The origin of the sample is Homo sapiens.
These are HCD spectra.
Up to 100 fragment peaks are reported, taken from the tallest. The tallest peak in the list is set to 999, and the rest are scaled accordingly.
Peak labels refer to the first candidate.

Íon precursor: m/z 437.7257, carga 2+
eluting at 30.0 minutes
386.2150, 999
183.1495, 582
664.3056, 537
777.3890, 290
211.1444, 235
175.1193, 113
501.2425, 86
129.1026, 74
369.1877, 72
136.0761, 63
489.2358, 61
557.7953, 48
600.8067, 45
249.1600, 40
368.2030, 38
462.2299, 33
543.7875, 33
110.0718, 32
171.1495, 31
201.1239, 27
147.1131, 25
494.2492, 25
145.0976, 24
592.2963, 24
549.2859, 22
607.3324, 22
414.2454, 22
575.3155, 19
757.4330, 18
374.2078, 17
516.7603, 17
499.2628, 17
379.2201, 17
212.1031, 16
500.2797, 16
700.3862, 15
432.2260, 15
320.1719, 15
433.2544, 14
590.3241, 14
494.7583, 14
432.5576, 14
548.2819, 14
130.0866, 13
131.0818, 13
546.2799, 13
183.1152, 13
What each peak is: 175.1193 = y1 +R, 386.2150 = y3 +PN, 501.2425 = y4 +D, 664.3056 = y5 +Y, 777.3890 = y6 +L, 211.1444 = b2 +PL, 374.2078 = b3 +Y, 489.2358 = b4 +D, 368.2030 = y3-18, 369.1877 = y3-17, 183.1495 = a2, 212.1031 = internal PN, 136.0761 = Y immonium
Peptide matches: {"PLYDPNR": "99%"}
Mods: none
Explained intensity: 80%
Cleavages seen: 5 of 6
Source protein: Gigaxonin (GAN, Q9H2C0)
Residues: 297-303
Organism: Homo sapiens